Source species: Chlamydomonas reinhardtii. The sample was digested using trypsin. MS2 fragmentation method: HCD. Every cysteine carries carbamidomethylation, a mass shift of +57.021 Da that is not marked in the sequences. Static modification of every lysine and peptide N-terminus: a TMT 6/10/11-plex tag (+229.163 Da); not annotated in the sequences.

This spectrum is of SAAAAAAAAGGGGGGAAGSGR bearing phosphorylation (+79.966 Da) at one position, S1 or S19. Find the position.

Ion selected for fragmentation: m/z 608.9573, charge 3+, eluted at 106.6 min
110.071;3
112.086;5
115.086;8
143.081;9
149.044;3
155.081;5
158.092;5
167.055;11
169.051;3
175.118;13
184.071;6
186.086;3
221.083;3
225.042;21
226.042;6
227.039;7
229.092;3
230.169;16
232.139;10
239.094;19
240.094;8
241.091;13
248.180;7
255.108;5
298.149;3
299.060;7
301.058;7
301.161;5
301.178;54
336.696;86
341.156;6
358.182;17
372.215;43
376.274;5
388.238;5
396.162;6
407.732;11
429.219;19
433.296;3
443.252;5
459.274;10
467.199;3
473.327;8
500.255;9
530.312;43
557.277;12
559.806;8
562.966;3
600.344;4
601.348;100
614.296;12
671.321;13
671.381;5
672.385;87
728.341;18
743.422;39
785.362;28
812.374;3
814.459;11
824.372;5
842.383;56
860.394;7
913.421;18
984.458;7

Checked against b4 at 530.312, b5 at 601.348 and b6 at 672.385: S19 fits, no fit for S1. Modified at S19: SAAAAAAAAGGGGGGAAGS[+79.9663]GR.

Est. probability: 99%
Labelled peaks: 112.086 (immonium R-NH3), 115.086 (int AA-CO), 143.081 (int AA), 158.092 (y1-NH3), 175.118 (y1), 186.086 (int AGG), 229.092 (int GGGG), 230.169 (cleaved tag), 232.139 (y2), 301.161 (y3-H3PO4), 358.182 (y4-H3PO4), 388.238 (b2), 429.219 (y5-H3PO4), 459.274 (b3), 500.255 (y6-H3PO4), 530.312 (b4), 557.277 (y7-H3PO4), 601.348 (b5), 614.296 (y8-H3PO4), 671.321 (y9-H3PO4), 672.385 (b6), 728.341 (y10-H3PO4), 743.422 (b7), 785.362 (y11-H3PO4), 814.459 (b8), 842.383 (y12-H3PO4), 913.421 (y13-H3PO4), 984.458 (y14-H3PO4)